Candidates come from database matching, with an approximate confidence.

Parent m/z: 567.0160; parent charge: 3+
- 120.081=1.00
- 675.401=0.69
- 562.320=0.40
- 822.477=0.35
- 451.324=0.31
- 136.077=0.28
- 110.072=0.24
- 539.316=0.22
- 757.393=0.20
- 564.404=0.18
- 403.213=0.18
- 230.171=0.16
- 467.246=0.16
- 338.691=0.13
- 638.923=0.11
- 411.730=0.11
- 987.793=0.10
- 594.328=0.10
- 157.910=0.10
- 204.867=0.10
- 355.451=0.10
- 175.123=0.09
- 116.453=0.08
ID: [TMTpro]-EQLFLEALK[TMTpro] (prob. 99%)
Modified residues: a TMTpro tag on the N-terminus and a TMTpro tag on K9
Molecular formula: C67[13C]14H133N13[15N]4O21
Monoisotopic mass: 1698.0213 Da
Error: +2.9 ppm
Share of listed intensity explained: 54%
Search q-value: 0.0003
From protein: IgG receptor FcRn large subunit p51 (Fcgrt, Q61559)
Neutral mass: 1698.026 Da
Annotation: 120.081 F immonium | 675.401 b3 | 562.320 b2 | 822.477 b4 | 451.324 y1 | 564.404 y2

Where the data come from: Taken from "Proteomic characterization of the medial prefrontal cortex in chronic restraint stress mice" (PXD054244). Source species: Mus musculus. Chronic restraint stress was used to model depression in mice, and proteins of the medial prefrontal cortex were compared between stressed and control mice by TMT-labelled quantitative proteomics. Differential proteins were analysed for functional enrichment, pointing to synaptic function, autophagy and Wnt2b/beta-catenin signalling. The sample: material: medial prefrontal cortex. Digestion: trypsin. Run on Orbitrap Fusion Lumos.